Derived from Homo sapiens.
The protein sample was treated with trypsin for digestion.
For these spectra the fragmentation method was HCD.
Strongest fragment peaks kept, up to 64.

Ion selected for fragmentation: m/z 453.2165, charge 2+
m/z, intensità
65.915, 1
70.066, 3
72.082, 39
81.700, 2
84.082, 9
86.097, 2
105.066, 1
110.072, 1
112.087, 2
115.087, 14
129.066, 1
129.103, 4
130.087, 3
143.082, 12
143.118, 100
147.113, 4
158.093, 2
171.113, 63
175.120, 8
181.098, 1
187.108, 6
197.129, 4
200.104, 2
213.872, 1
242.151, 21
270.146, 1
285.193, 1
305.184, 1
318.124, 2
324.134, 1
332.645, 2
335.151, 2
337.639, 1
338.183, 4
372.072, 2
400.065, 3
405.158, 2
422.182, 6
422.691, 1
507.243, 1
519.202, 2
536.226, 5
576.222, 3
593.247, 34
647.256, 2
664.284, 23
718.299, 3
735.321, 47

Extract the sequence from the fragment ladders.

Precursor m/z 453.2165, charge 2+, neutral mass 904.418 Da.

Take water plus a proton (19.018) as the start and read the y series from the C-terminus:
y1 175.120: +156.102 = R
y2 335.151: +160.031 = C(+57.02)
y3 422.182: +87.031 = S
y4 536.226: +114.044 = N
y5 593.247: +57.021 = G
y6 664.284: +71.037 = A
y7 735.321: +71.037 = A
Whole peptide (MH+) minus the last y ion: 170.10 = a mass that would fit A + V, or G + L/I

b series, N-terminal residue first, counted from a proton (1.007):
b2 171.113: +170.106 = a mass that would fit A + V, or G + L/I
b3 242.151: +71.038 = A

That gives {170.106}AAGNSC[Carbamidomethyl]R; these steps do not settle the rest.

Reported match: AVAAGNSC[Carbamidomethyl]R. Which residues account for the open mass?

AV weighs 170.106, for the gap of 170.106.
Peptide mass: 904.418 Da (calculated).

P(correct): 99%
Fragment annotation: imm(V) 72.08, imm(R-NH3) 112.09, AA-CO internal 115.09, AG internal 129.07, AA internal 143.08, a2 143.12, y1-NH3 158.09, b2 171.11, y1 175.12, AAG internal 200.10, b3 242.15, y2-NH3 318.12, y6-NH3^2 324.13, y6^2 332.65, y2 335.15, y3-NH3 405.16, y3 422.18, y4-NH3 519.20, y4 536.23, y5-NH3 576.22, y5 593.25, y6-NH3 647.26, y6 664.28, y7-NH3 718.30, y7 735.32